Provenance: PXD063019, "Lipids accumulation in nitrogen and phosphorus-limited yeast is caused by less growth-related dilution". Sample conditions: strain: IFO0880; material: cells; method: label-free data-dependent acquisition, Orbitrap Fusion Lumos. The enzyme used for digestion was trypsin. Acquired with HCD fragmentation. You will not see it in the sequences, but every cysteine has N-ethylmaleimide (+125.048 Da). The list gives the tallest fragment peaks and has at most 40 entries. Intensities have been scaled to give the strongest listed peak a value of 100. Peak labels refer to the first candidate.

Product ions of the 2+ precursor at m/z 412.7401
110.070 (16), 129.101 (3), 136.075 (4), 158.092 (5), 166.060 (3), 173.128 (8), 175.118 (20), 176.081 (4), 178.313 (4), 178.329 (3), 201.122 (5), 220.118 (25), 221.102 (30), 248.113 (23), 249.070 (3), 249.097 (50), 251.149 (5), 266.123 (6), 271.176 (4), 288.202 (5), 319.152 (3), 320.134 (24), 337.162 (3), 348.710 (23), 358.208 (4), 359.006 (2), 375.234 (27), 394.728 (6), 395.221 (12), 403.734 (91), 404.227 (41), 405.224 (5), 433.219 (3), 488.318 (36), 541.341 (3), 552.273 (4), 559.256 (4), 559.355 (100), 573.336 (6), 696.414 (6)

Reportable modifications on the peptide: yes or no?
None to report.

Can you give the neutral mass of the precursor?
The m/z less the proton mass (1.00728), all multiplied by 2, is 823.466 Da.

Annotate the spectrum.
mz,ion
175.12,y1
288.20,y2
375.23,y3
488.32,y4
559.36,y5
696.41,y6
348.71,y6²⁺
266.12,b2
337.16,b3
158.09,y1-NH3
271.18,y2-NH3
358.21,y3-NH3
541.34,y5-H2O
248.11,b2-H2O
249.10,b2-NH3
319.15,b3-H2O
320.13,b3-NH3
433.22,b4-NH3
403.73,prec-H2O²⁺
404.23,prec-NH3²⁺
173.13,int(LS-CO)
201.12,int(LS)
110.07,Imm-H

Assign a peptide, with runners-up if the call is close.
QHALSLR (99%)

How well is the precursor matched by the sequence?
Error -1.0 ppm vs. calculated m/z 412.7405.

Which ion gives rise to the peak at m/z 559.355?
m/z 559.355 represents y5, namely the last 5 residues (ALSLR), charge 1+.

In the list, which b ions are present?
b2 and b3.